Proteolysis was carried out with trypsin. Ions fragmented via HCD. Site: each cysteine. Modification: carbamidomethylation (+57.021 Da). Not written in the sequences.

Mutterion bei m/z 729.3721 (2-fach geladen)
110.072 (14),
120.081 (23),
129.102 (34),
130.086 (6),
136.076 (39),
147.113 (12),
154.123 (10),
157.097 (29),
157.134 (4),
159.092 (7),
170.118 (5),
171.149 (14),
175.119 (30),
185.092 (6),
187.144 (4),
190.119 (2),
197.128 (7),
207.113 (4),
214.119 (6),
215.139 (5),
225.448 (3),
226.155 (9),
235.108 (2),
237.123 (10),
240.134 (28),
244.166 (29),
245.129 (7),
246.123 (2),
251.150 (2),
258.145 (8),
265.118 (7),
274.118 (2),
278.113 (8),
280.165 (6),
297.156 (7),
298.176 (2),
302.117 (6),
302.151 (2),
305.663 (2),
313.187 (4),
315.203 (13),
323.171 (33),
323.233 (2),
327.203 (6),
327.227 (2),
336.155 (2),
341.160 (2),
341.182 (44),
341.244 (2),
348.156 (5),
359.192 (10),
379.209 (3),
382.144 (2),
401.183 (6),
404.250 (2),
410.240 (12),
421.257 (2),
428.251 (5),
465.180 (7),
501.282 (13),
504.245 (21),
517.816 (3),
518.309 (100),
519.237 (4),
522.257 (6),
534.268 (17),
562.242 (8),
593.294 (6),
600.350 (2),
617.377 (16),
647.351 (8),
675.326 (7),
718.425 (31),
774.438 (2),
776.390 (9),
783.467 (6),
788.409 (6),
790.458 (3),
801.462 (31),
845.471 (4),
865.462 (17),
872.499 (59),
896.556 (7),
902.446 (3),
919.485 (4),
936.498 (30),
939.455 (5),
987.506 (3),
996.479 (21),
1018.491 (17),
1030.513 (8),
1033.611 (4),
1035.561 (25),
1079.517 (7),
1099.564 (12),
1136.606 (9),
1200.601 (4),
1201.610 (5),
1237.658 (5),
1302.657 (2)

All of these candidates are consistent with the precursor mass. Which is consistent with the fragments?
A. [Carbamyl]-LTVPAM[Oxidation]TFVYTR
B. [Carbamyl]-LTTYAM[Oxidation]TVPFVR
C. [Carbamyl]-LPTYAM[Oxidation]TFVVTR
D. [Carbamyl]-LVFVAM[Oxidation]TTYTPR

B, which is [Carbamyl]-LTTYAM[Oxidation]TVPFVR. Matched b and y ions stand at 4 for A, 14 for B, 2 for C and 2 for D.

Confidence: strong
Matched peaks: 120.081 -> immonium F; 129.102 -> a1+; 136.076 -> immonium Y; 157.097 -> b1+; 175.119 -> y1+; 197.128 -> internal VP; 207.113 -> internal YA-CO; 235.108 -> internal YA; 237.123 -> internal TY-CO; 240.134 -> b2-H2O+; 245.129 -> internal PF; 258.145 -> b2+; 265.118 -> internal TY; 280.165 -> internal TVP-H2O; 298.176 -> internal TVP; 336.155 -> internal TYA; 341.182 -> b3-H2O+; 348.156 -> internal M[Oxidation]TV; 359.192 -> b3+; 382.144 -> internal YAM[Oxidation]; 421.257 -> y3+; 501.282 -> y4-NH3+; 504.245 -> b4-H2O+; 518.309 -> y4+; 522.257 -> b4+; 593.294 -> b5+; 600.350 -> y5-NH3+; 617.377 -> y5+; 718.425 -> y6+; 801.462 -> y7-CH4SO+; 865.462 -> y7+; 872.499 -> y8-CH4SO+; 936.498 -> y8+; 1035.561 -> y9-CH4SO+; 1099.564 -> y9+; 1136.606 -> y10-CH4SO+; 1200.601 -> y10+; 1201.610 -> y10+ 13C; 1237.658 -> y11-CH4SO+